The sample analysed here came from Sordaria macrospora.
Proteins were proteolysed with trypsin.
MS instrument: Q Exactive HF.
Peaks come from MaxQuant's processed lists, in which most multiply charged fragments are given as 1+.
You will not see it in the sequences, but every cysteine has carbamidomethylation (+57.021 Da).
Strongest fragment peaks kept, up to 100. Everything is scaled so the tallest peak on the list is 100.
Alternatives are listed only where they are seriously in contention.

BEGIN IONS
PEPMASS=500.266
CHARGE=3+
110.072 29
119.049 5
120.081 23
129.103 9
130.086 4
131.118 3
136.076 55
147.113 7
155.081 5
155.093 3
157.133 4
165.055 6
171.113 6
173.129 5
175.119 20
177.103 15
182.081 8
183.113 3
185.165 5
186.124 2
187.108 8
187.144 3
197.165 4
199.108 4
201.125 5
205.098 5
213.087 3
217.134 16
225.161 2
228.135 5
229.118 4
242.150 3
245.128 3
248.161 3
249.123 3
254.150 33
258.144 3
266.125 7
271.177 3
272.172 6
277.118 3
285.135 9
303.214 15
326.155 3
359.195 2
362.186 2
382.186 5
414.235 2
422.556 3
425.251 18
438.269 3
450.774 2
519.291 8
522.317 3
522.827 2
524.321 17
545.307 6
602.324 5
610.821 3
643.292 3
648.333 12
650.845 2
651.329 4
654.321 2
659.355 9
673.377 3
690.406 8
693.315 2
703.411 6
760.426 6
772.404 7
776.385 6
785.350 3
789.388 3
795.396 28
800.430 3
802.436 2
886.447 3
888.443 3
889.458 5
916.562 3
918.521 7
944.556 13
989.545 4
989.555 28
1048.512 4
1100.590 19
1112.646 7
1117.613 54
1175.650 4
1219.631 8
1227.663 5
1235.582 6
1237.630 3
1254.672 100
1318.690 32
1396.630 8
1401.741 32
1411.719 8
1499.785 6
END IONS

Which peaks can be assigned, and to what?
- 175.12: y1
- 272.17: y2
- 690.41: y5
- 918.52: y7
- 989.56: y8
- 1117.61: y9
- 1254.67: y10
- 1401.74: y11
- 245.13: b2
- 382.19: b3
- 673.38: y5-NH3
- 1100.59: y9-NH3
- 217.13: a2
- 171.11: internal-AV
- 201.13: internal-VE-CO
- 229.12: internal-VE
- 266.13: internal-HQ
- 285.14: internal-FH
- 110.07: immonium H
- 120.08: immonium F
- 136.08: immonium Y

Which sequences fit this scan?
1. PFHQAVEYVRPR (prob. 99%)

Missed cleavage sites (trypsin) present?
Missed sites: 0.

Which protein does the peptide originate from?
alcohol dehydrogenase (SMACR_02442, A0A8S8ZTK0), residues 257 to 268.